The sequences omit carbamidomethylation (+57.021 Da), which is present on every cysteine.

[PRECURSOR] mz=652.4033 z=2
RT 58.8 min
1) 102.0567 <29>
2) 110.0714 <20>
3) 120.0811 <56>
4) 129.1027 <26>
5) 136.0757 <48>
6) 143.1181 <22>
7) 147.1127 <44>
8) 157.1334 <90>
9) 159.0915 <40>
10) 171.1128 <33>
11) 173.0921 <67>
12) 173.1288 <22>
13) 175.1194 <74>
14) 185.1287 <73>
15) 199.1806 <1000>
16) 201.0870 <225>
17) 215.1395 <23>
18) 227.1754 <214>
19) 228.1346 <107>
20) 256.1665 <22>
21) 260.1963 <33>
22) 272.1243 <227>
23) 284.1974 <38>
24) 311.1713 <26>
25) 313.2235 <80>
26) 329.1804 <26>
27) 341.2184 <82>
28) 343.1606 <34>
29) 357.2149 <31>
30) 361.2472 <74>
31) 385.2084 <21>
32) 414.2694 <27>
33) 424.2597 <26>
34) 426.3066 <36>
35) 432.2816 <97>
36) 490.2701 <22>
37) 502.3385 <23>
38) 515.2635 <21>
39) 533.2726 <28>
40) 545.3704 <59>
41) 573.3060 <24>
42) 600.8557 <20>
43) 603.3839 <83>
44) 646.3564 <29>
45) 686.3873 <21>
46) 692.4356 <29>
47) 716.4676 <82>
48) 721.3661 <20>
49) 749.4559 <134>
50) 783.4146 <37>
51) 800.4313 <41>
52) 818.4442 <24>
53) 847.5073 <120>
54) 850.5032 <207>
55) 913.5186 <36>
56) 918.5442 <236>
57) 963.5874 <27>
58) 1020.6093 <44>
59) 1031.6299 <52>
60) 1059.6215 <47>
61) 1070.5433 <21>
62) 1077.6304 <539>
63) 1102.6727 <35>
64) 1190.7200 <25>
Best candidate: LIGGLTGFLATLK
Match probability: 0.99
Not ruled out: none found
Modifications: none | Formula: C62H106N14O16 | Calculated monoisotopic mass: 1302.7911 Da | Error: +0.7 ppm | Matched intensity: 64% | Bonds covered: 12 of 12 | Protein: Argininosuccinate lyase (argH, Q0RFB3) | Taxon: Frankia alni | Measured neutral mass: 1302.792 Da | Order taken from the database: none
Ions assigned:
Imm-F	120.0811
y1-H2O	129.1027
internal-IG-CO	143.1181
y1	147.1127
internal-LA-CO	157.1334
internal-IG	171.1128
internal-AT	173.0921
internal-LA	185.1287
a2	199.1806
internal-LT	215.1395
b2	227.1754
internal-IGG	228.1346
y2	260.1963
b3	284.1974
a4	313.2235
internal-GGLT	329.1804
b4	341.2184
y3	361.2472
y4-H2O	414.2694
y4	432.2816
y5	545.3704
y6	692.4356
y7	749.4559
y8	850.5032
y9	963.5874
y10	1020.6093
y11-H2O	1059.6215
y11	1077.6304
y12	1190.7200
Probable second peptide in the scan: AEAIAMITTLLR (2+, m/z 651.88): y1 175.1194, b2 201.0870, b3 272.1243, b4 385.2084, y4 502.3385, y5 603.3839, y6 716.4676, y7 847.5073, y8 918.5442, y9 1031.6299, y10 1102.6727

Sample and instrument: Source organism: Frankia alni ACN14a. Sample conditions: strain: ACN14a. Proteins were subjected to digestion with trypsin. Data acquired on Q Exactive.